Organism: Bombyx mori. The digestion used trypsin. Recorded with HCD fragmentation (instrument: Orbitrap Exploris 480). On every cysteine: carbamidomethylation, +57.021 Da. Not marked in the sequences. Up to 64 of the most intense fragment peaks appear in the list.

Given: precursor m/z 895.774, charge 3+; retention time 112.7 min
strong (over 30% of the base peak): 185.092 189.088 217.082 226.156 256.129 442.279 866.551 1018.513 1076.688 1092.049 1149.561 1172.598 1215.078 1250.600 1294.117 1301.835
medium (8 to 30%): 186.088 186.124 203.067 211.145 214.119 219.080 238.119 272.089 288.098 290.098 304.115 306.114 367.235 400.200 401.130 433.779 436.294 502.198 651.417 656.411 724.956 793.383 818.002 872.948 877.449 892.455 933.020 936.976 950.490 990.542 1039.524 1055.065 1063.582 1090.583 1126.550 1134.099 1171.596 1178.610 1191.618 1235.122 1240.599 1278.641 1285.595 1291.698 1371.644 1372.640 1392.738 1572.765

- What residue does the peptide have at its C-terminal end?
  Arginine [R].

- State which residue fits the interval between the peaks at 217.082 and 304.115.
  A gap of 87.033 fits serine (S), residue mass 87.032.

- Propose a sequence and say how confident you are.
  SESDSAEDDDWFPKPIPITIPLGR
Match probability: 99%

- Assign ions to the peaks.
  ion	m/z
a2	189.09
b2	217.08
y10	1076.69
y12	1301.84
y8	866.55
internal PK	226.16
y4	442.28
y22++	1235.12
y18++	1055.07
y20++	1134.10
y6	656.41
y17++	990.54
y19++	1090.58
b3	304.12
internal SD	203.07
internal SDS	290.10
y8++	433.78
y13++	724.96
y14++	818.00
y12++	651.42
internal SDS-H2O	272.09
internal PI	211.15
internal PKPI	436.29
y21++	1191.62
b4-H2O	401.13
y16++	933.02
Further peaks fit a co-eluting peptide: AM(+15.99)SIMNSFVNDIFER, 2+, precursor 895.42. Ions: b2 219.08, b3 306.11, y6 793.38, y7 892.46, y8 1039.52, y10 1240.60, y11 1371.64